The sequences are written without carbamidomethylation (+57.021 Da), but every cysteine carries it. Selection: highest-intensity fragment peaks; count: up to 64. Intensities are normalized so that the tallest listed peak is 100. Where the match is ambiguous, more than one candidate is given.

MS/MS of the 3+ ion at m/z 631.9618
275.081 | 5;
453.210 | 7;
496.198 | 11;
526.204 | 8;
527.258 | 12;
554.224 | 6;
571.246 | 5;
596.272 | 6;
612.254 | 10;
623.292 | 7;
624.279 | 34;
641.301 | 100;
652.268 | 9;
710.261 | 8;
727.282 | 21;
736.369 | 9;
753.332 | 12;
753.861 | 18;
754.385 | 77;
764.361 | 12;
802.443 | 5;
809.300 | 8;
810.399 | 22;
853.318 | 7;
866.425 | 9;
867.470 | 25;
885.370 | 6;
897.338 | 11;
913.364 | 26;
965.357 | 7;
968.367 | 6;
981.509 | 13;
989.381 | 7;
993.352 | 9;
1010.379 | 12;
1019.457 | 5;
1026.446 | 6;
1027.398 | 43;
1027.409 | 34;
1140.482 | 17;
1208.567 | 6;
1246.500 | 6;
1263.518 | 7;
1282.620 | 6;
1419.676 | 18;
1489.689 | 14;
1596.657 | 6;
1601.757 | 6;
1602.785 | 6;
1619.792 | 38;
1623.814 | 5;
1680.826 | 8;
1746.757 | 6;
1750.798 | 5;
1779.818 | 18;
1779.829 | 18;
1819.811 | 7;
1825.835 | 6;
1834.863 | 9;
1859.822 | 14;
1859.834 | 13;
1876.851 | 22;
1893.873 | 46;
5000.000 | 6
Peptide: NCLSHDWNLINNEHK (confident, 99%)
PTMs: only the fixed ones | Calculated monoisotopic mass: 1892.8588 Da | Precursor error: +2.5 ppm | Explained intensity: 65% | Backbone bonds with an ion: 11 of 14 | Protein match: MRG domain-containing protein (XAT740_LOCUS50904, A0A816CV75) | Observed mass: 1892.864 Da
Assignments:
275.081,b2+
453.210,int. LSHD
526.204,int. SHDW
527.258,y4+
612.254,b5+
623.292,y5-H2O+
624.279,y5-NH3+
641.301,y5+
710.261,b6-NH3+
727.282,b6+
736.369,y6-H2O+
753.861,y12++
754.385,y6+
810.399,y13++
867.470,y7+
885.370,a7+
913.364,b7+
981.509,y8+
1010.379,b8-NH3+
1027.409,b8+
1140.482,b9+
1282.620,y10+
1419.676,y11+
1489.689,y12-NH3+
1619.792,y13+
1779.829,y14+
1893.873,precursor+

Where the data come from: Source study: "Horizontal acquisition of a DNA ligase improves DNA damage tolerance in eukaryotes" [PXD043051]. The biological material was derived from Adineta vaga. Experimental condition: material: whole animal soluble protein extract. Digestion was done with trypsin. Recorded on timsTOF Pro.